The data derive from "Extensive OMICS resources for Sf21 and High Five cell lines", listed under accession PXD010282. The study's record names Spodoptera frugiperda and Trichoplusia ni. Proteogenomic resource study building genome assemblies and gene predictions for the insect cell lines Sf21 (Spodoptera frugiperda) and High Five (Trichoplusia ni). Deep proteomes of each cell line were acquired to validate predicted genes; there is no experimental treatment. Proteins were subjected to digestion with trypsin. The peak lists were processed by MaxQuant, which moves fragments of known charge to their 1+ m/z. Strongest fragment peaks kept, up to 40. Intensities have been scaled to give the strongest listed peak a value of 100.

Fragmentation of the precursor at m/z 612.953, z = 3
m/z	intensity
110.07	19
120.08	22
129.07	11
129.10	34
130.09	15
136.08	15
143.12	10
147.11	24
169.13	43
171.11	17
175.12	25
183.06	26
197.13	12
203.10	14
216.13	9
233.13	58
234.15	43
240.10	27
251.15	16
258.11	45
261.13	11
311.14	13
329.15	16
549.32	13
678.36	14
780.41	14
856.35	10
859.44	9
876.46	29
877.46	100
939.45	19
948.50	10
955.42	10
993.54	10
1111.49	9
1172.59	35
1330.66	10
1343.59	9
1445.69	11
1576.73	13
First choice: M[Oxidation]IMDSAPVNRDELDSK (0.85)
Matched intensity: 32%
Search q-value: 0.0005
Neutral mass: 1835.837 Da
Matched peaks: 129.10 -> y1-H2O | 130.09 -> y1-NH3 | 147.11 -> y1 | 197.13 -> b2-CH4SO | 216.13 -> y2-H2O | 233.13 -> a2 | 234.15 -> y2 | 261.13 -> b2 | 1172.59 -> y10 | 1330.66 -> y12 | 1445.69 -> y13 | 1576.73 -> y14